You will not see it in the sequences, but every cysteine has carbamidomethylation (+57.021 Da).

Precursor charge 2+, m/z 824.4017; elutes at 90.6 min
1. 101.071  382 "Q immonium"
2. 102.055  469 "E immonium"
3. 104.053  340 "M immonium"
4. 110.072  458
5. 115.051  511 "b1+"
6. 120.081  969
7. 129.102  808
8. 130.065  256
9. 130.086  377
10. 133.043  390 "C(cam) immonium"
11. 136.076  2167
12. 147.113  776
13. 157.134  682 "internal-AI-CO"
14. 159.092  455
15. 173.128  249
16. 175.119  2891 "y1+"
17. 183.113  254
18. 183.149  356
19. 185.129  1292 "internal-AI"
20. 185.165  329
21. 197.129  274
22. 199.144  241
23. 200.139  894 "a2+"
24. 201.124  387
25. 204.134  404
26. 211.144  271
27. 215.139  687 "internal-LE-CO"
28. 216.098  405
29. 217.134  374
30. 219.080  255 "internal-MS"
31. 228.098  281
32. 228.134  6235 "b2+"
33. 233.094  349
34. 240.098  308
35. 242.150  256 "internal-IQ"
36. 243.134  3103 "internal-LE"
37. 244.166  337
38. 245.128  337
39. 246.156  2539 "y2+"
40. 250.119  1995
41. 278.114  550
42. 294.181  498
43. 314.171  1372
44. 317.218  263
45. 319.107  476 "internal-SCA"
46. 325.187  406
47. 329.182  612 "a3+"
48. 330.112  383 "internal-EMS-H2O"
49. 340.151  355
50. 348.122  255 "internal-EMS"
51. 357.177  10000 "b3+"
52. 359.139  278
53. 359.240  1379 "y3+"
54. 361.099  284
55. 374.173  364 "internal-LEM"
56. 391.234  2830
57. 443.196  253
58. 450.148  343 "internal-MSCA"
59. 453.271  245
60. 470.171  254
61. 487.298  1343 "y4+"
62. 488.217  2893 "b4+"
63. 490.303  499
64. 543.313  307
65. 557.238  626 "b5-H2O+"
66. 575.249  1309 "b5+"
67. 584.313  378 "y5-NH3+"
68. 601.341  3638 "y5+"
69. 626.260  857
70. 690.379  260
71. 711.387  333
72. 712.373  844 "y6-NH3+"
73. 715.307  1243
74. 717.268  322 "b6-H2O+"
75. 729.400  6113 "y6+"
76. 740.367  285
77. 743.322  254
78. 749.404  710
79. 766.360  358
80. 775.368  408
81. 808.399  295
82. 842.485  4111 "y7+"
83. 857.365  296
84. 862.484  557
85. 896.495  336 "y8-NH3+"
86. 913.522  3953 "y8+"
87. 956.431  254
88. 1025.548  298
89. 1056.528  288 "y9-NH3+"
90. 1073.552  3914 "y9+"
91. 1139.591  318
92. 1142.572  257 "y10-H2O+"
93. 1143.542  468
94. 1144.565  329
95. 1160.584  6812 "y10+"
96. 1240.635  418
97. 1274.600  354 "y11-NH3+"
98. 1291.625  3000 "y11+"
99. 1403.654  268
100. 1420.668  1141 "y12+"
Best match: (+43.01)-ALEMSCAIQNQLAR
Match confidence: 99%
Modified residues: carbamylation on the N-terminus; Molecular formula: C66H114N22O23S2; Explained intensity: 72%

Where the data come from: The biological material was derived from Homo sapiens. Sample conditions: material: bladder tissue; method: LC-MS/MS, Q Exactive HF. The peptides result from digestion with trypsin. Fragmentation by HCD.